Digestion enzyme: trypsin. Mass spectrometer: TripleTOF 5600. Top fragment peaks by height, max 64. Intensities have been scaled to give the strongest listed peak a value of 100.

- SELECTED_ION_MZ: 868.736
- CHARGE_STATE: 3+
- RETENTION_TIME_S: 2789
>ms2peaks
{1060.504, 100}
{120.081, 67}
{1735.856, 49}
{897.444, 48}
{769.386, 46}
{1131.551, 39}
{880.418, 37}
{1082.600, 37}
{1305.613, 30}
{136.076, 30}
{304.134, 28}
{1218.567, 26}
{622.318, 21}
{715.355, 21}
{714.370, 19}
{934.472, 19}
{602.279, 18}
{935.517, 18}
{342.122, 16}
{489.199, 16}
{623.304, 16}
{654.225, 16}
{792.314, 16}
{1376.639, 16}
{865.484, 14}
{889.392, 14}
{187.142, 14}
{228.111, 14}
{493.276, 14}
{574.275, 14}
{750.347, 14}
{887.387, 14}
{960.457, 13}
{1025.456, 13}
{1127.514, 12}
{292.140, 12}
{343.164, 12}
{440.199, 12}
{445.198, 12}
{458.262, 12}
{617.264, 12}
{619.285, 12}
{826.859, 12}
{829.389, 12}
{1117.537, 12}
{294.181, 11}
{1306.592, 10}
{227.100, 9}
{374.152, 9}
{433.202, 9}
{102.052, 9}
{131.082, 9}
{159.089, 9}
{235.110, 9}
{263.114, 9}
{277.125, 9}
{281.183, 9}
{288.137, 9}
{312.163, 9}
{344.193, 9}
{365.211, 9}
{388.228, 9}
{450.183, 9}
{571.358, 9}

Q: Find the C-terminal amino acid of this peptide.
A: Lysine, symbol K.

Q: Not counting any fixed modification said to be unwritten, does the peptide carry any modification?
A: Nope.

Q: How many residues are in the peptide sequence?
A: A total of 24 residues.

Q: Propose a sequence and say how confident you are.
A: {"SSFPEDFLFGTASSAYQFEGAAFK": "almost certain"}

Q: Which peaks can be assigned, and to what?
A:
120.081	immonium F
136.076	immonium Y
227.100	internal PE
294.181	y2
304.134	b3-H2O
365.211	y3
489.199	internal FPED
493.276	y5
602.279	internal PEDFL
622.318	y6
769.386	y7
792.314	b7-H2O
880.418	y8-NH3
897.444	y8
1060.504	y9
1127.514	b10
1131.551	y10
1218.567	y11
1305.613	y12
1376.639	y13

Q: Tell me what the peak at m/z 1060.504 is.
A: You are looking at y9 at m/z 1060.504, which corresponds to the last 9 residues (YQFEGAAFK), charge 1+.

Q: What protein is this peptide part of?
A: Beta-glucosidase 24-like isoform X1 (E5676_scaffold352G007020, A0A5D3DQK2), residues 7 to 30.